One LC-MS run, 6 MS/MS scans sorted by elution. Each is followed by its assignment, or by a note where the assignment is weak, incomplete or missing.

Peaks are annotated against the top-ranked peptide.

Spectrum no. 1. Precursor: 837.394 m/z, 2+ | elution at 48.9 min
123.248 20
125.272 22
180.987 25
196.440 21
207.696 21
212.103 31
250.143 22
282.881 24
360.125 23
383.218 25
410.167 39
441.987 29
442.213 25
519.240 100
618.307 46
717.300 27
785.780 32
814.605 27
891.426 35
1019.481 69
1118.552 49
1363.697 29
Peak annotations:
519.240,y4+
618.307,y5+ +V
891.426,y7+ +C[Carbamidomethyl]I
1019.481,y9+ +GA
1118.552,y10+ +V
410.167,b4-H2O+
212.103,int(PN)
Match: DPNTQVGAC[Carbamidomethyl]IVN[Deamidated]QEK - 65% / DPNTQVGAC[Carbamidomethyl]IVNQ[Deamidated]EK - 20%

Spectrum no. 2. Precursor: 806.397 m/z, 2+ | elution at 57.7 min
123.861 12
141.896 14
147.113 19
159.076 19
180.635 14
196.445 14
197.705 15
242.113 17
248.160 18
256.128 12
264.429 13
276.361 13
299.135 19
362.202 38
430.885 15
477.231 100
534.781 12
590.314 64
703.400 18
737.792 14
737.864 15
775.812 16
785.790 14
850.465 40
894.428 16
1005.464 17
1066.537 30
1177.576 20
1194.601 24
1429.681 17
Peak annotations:
147.113,y1+ +K
248.160,y2+ +T
362.202,y3+ +N
477.231,y4+ +N[Deamidated]
590.314,y5+ +I
703.400,y6+ +I
850.465,y7+ +F
1066.537,y9+ +SE
1194.601,y10+ +Q
159.076,b2+ +GT
1177.576,y10-NH3+
242.113,b3-H2O+
299.135,b4-H2O+
Match: GTTGTQSEFIIN[Deamidated]NTK - 80% / GTTGTQSEFIINN[Deamidated]TK - 20%

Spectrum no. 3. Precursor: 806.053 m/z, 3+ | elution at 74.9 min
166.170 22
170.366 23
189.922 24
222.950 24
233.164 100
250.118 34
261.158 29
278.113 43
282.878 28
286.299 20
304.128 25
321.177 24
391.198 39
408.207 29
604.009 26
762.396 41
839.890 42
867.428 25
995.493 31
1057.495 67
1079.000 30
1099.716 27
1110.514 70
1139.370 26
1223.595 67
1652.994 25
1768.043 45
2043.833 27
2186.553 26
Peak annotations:
321.177,y3+ +SSK
408.207,y4+ +S
762.396,y8+
261.158,b2+ +IF
995.493,b18-H2O++
233.164,a2+
Match: IFSSFRSRPAEEMDSGPISSSK selected as M+1 - 60%

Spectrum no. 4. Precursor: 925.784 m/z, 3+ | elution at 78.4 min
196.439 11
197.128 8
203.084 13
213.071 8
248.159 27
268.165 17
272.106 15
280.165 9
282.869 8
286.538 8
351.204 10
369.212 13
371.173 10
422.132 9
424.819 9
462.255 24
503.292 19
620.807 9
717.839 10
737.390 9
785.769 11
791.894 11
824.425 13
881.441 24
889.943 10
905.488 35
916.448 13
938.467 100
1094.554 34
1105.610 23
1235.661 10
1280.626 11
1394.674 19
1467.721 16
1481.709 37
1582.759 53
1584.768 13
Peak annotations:
503.292,y4+
737.390,y6+ +SF
824.425,y7+ +S
881.441,y8+ +G
938.467,y9+ +G
1094.554,y11+ +GV
1467.721,y16+
203.084,b2+ +AM
272.106,b3-H2O+
371.173,b4-H2O+
Match: AMSVSSSSSGIRRSTGGAGVGGSSFSIQR selected as M+2 - 90%
Modified residues: none; Molecular formula: C111H189N39O42S; Monoisotopic mass: 2772.3573 Da; Explained intensity: 37%; Order not shown by the fragments: A1-M2, S3-R13, S14-A18, G19-V20, S24-F25, S26-R29

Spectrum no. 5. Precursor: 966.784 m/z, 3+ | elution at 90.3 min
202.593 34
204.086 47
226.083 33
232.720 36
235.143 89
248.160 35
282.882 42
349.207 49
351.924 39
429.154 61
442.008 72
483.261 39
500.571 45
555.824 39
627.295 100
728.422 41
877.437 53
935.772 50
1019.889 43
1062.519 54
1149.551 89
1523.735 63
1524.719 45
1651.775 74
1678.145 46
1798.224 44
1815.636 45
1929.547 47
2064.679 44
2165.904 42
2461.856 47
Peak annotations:
248.160,y2+ +TK
349.207,y3+ +T
627.295,y5+ +DY
877.437,y7+ +HI
1062.519,y9+ +NA
1149.551,y10+ +S
1523.735,y14+
1651.775,y15+ +Q
235.143,a2+
429.154,int(C[Carbamidomethyl]GPN)
Match: VYC[Carbamidomethyl]GPNPSC[Carbamidomethyl]LVQSSSLSNAHIDYTTK - 90%
Modified residues: carbamidomethylation on C3 and carbamidomethylation on C9; Molecular formula: C123H192N34O43S2; Monoisotopic mass: 2897.3324 Da; Explained intensity: 42%; Order not shown by the fragments: V1-V11, S13-L16, N18-A19, H20-I21, D22-Y23, T25-K26

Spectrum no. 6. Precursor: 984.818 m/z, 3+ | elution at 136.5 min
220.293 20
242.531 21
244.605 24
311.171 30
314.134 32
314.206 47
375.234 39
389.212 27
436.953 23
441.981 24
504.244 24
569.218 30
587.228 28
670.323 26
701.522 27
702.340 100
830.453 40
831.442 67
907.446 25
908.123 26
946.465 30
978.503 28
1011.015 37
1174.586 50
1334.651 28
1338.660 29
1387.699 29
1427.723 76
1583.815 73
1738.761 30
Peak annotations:
389.212,y3+ +NQK
504.244,y4+ +N[Deamidated]
702.340,y6+ +PT
1338.660,y12+
1011.015,y19++
907.446,y26+++
314.134,int(PTD)
587.228,int(PTDSAD)
Match: TMPTDSADLLLDAQAATGHIIDPTN[Deamidated]NQK - 55%

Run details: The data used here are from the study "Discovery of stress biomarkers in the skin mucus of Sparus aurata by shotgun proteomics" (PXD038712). The sample was sourced from Sparus aurata. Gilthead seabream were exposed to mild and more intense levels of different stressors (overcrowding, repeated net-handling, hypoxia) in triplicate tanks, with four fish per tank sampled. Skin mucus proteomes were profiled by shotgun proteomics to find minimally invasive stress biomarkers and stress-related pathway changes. The sample: material: skin mucus; treatment: hypoxia. Digestion protease: trypsin. Instrument | Q Exactive.